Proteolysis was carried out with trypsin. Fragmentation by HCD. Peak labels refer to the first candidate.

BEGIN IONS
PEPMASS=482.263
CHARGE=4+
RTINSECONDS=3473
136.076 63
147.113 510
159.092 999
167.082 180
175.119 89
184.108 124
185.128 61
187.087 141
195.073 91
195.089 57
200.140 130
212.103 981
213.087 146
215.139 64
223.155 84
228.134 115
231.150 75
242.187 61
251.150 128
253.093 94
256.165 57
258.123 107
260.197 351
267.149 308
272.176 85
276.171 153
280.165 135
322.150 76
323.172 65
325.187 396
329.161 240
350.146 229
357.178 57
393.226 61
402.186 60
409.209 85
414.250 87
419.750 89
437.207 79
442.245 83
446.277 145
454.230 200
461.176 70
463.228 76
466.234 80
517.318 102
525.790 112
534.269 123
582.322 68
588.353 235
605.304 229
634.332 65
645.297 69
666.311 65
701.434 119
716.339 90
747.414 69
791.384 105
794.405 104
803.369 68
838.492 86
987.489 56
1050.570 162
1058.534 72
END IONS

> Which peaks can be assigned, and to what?
y1	147.113
y2	260.197
y3	446.277
y4	517.318
y5	588.353
y6	701.434
y7	838.492
y7^2	419.750
y7^3	280.165
y9	1050.570
y9^2	525.790
b5	634.332
b6	747.414
b10^3	409.209
y2-H2O	242.187
a2	267.149
int. LAA	256.165
int. PNL	325.187
int. AAW	329.161
int. PDH	350.146
int. NLE	357.178
int. HLAA	393.226
int. LAAW	442.245
int. PNLE	454.230
int. PDHL	463.228
int. PDHLA	534.269
int. PDHLAA	605.304
int. PNLEPD	666.311
imm(W)	159.092

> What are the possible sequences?
FFKPNLEPDHLAAWLK (99%)

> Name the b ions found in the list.
b5, b6 and b10.

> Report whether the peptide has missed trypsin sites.
Zero.